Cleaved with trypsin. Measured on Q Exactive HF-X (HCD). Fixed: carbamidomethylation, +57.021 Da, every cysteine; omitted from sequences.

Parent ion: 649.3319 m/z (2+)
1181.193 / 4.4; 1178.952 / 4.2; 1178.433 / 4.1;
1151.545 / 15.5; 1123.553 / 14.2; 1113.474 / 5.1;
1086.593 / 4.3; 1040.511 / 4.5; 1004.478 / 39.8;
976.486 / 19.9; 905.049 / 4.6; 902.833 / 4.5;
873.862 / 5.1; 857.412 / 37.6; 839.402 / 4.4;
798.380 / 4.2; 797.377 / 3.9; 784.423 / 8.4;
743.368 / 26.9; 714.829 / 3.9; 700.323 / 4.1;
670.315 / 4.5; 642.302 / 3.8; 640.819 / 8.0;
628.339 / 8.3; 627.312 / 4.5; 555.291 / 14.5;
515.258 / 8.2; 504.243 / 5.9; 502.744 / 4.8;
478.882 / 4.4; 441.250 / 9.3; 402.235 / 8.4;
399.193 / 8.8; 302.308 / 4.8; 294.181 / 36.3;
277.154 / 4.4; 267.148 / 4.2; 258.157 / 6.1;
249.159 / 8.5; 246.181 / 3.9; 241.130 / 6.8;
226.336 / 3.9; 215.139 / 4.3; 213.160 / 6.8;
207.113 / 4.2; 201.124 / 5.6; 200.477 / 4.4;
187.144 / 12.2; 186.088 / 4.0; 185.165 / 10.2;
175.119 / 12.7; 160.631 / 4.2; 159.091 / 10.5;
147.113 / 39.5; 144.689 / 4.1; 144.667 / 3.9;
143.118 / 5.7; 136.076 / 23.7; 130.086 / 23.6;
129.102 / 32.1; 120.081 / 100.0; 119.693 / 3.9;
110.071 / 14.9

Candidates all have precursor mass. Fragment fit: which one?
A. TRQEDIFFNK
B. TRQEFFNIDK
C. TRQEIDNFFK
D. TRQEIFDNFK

TRQEIDNFFK, candidate C. For the b and y ions, the match counts are 7 for A, 5 for B, 14 for C and 10 for D.

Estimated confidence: 99%
Fragment ions: 120.081: immonium F, 129.102: y1-H2O, 130.086: y1-NH3, 147.113: y1, 241.130: b2-NH3, 258.157: b2, 277.154: y2-NH3, 294.181: y2, 441.250: y3, 502.744: b8 2+, 515.258: b4, 555.291: y4, 628.339: b5, 640.819: precursor-NH3 2+, 670.315: y5, 743.368: b6, 839.402: b7-H2O, 857.412: b7, 976.486: a8, 1004.478: b8, 1040.511: y8, 1123.553: a9, 1151.545: b9